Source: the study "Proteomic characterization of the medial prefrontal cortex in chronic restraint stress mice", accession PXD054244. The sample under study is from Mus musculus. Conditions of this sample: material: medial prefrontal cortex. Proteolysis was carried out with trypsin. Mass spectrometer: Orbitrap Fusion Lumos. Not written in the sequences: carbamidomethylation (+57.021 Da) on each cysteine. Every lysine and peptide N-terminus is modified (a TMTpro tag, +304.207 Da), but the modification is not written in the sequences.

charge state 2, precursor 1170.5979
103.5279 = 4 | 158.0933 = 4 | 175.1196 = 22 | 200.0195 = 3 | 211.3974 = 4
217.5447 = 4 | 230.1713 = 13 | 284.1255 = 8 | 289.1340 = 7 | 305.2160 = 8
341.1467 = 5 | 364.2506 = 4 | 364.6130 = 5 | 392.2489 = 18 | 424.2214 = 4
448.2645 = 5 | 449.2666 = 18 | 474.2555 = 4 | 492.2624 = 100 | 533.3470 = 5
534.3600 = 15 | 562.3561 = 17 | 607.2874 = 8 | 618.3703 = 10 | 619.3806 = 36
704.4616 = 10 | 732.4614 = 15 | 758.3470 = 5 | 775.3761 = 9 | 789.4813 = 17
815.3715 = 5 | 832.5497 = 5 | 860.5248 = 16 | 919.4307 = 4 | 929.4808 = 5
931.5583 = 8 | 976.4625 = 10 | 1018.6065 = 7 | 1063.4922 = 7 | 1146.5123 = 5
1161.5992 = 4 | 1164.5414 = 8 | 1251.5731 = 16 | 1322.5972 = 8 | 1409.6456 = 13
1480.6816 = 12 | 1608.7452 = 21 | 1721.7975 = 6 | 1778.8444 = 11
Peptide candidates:
1. SGLGLGAASASTSGSGPADSVMR (99%)
Elemental formula: C89[13C]7H163N27[15N]2O36S
Monoisotopic mass: 2339.1712 Da
Mass error: +4.3 ppm
Bonds covered: 18 of 22
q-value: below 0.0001
Protein's organism: Mus musculus
Observed mass: 2339.181 Da
Residues whose order the peaks leave open: S15-G16, P17-A18, S20-M22
Peak labels: 175.1196 [y1], 492.2624 [y4], 607.2874 [y5], 775.3761 [y7], 919.4307 [y9], 976.4625 [y10], 1063.4922 [y11], 1164.5414 [y12], 1251.5731 [y13], 1322.5972 [y14], 1409.6456 [y15], 1480.6816 [y16], 1608.7452 [y18], 1721.7975 [y19], 1778.8444 [y20], 392.2489 [b1], 449.2666 [b2], 562.3561 [b3], 619.3806 [b4], 732.4614 [b5], 789.4813 [b6], 860.5248 [b7], 931.5583 [b8], 1018.6065 [b9], 158.0933 [y1-NH3], 289.1340 [y2-NH3], 474.2555 [y4-H2O], 758.3470 [y7-NH3], 815.3715 [y8-NH3], 1146.5123 [y12-H2O], 364.2506 [a1], 534.3600 [a3], 704.4616 [a5], 1161.5992 [parent-H2O++], 284.1255 [int. PAD], 341.1467 [int. GPAD], 305.2160 [whole tag]